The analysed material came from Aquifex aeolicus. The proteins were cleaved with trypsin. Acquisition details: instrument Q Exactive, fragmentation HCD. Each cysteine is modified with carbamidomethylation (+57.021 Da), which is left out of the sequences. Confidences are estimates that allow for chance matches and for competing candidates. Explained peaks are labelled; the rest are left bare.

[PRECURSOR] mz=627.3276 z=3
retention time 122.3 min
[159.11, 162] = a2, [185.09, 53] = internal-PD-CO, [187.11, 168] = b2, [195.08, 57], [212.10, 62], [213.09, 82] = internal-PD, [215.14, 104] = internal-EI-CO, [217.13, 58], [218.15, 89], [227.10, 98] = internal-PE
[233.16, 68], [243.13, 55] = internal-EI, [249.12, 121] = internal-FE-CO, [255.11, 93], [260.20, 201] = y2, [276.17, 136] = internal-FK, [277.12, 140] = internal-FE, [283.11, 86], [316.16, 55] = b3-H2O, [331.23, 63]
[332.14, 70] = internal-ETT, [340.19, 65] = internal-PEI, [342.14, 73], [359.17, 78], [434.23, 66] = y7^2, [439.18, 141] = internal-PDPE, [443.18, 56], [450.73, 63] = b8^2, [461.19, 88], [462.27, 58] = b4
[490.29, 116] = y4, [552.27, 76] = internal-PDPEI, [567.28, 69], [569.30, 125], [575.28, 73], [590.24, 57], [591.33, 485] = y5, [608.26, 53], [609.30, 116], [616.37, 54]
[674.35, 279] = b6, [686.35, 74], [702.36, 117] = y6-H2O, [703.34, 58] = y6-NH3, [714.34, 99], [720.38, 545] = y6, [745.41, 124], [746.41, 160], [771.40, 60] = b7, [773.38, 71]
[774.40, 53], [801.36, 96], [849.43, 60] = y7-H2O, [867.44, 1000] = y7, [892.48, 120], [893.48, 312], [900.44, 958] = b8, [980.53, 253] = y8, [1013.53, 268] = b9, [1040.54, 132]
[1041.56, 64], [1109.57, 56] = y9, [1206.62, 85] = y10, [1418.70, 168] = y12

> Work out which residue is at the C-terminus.
Lysine, symbol K.

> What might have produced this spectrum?
VSFKPDPEIFETTEIK
Conf.: confident, 99%
Probably mixed in: NPFFEDGILAK (2+, m/z 625.82): b2 at 212.10, y2 at 218.15, y3 at 331.23, b3 at 359.17, y6 at 616.37, y7 at 745.41, y8 at 892.48